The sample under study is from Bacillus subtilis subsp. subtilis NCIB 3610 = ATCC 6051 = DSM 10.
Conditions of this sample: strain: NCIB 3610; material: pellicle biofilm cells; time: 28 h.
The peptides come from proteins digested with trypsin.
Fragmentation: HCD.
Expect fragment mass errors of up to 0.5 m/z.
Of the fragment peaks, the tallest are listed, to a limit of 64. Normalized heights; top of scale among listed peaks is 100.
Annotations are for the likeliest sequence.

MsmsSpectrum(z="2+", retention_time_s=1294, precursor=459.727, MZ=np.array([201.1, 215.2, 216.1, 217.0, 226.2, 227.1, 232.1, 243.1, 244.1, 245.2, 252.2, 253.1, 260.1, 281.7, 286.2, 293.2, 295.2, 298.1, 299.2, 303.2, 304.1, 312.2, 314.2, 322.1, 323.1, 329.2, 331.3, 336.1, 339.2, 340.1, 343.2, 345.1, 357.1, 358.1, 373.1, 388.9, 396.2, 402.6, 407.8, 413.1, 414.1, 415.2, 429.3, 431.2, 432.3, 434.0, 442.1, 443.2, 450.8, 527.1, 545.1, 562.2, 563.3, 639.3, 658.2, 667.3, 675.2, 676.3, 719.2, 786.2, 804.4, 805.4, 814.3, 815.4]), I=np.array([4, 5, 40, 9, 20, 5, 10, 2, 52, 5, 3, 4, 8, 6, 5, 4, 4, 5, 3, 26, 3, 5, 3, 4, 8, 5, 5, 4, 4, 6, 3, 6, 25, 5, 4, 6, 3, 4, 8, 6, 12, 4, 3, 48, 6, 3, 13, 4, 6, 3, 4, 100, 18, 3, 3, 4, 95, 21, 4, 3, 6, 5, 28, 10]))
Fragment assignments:
y2 +GR 232.1
y3 +A 303.2
y4 +Q 431.2
y5 +M 562.2
y6 +L 675.2
y7 +E 804.4
b2 +NE 244.1
b3 +L 357.1
y3-17 286.2
y4-17 414.1
b2-18 226.2
b3-18 339.2
b3-17 340.1
a2 216.1
a3 329.2
b3+i 358.1
y4-17+i 415.2
y4+i 432.3
y5+i 563.3
y6+i 676.3
ID: NELMQAGR 99%
Modifications: none
Elemental formula: C36H63N13O13S
Calculated monoisotopic mass: 917.4389 Da
Bond coverage: 6 of 7
Protein: HTH-type transcriptional regulator GlnR (glnR, P37582)
Protein's organism: Bacillus subtilis
Precursor neutral mass: 917.439 Da
Order not fixed by the main ion series: G7-R8